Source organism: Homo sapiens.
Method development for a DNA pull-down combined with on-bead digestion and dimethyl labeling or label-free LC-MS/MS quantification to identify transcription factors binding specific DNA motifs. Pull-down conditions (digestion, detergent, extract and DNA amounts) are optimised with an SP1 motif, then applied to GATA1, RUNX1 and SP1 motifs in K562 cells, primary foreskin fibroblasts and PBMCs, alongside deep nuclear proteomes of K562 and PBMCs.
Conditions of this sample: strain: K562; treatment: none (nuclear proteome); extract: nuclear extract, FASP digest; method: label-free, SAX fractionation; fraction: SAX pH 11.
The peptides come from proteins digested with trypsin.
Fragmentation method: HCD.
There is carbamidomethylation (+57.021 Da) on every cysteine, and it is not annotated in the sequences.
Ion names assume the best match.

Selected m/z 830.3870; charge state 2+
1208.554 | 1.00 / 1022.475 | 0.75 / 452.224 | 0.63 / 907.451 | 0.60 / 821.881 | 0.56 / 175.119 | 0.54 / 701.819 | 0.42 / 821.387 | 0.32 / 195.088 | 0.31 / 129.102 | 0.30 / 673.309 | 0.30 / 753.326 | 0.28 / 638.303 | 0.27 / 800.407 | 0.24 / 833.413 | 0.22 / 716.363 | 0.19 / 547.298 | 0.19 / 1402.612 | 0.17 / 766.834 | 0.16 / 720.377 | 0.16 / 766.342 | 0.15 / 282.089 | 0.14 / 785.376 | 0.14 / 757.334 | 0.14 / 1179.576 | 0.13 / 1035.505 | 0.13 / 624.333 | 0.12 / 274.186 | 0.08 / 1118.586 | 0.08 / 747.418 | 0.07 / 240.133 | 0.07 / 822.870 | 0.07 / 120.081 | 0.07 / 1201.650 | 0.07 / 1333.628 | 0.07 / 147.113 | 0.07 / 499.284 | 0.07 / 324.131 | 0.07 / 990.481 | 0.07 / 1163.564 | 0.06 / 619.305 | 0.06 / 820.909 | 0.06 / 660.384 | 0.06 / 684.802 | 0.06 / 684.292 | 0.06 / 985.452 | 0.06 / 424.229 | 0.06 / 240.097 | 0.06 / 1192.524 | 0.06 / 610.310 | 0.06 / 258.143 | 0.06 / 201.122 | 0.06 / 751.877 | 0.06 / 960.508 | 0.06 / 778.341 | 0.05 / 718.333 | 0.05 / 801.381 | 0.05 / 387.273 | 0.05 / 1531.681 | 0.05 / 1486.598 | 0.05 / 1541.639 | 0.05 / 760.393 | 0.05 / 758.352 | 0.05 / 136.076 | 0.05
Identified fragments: {"y1 +R": 175.119, "y2 +V": 274.186, "y3 +L": 387.273, "y4 +C": 547.298, "y5 +I": 660.384, "y6 +S": 747.418, "y7 +C": 907.451, "y8 +D": 1022.475, "y9 +W": 1208.554, "y10(2+) +H": 673.309, "y11(2+) +G": 701.819, "y12 +E": 1531.681, "y12(2+)": 766.342, "b2 +KE": 258.143, "b4 +GH": 452.224, "b5 +W": 638.303, "b6 +D": 753.326, "y12-H2O(2+)": 757.334, "b2-H2O": 240.133, "a4": 424.229, "a5": 610.310, "parent-H2O(2+)": 821.387, "parent-NH3(2+)": 821.881, "GH internal": 195.088, "SI internal": 201.122, "EGH internal": 324.131}
Rank 1: KEGHWDCSICLVR, probability 99%
PTMs: only the fixed ones; Precursor neutral mass: 1658.759 Da; Order not shown by the fragments: none